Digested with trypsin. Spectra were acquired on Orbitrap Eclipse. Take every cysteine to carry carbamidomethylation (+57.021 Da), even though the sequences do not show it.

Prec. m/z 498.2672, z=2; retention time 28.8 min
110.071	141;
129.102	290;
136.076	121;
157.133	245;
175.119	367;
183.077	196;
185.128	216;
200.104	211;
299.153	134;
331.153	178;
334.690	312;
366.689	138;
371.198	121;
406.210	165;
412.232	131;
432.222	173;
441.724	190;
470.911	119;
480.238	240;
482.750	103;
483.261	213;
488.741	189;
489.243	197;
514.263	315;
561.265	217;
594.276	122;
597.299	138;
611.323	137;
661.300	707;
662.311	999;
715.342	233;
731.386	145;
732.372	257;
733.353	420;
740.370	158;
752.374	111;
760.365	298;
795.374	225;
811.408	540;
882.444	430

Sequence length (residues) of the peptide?
10 residues in total.

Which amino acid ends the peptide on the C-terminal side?
K (lysine).

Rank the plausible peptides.
1) IAAEQAHGAK, very strong, 99%

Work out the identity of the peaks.
811.408 [y8], 882.444 [y9], 760.365 [b8-H2O], 129.102 [y1-H2O], 157.133 [a2], 185.128 [b2], 483.261 [y5], 441.724 [y9++], 406.210 [y8++], 740.370 [y7], 110.071 [H immonium], 611.323 [y6], 412.232 [y4]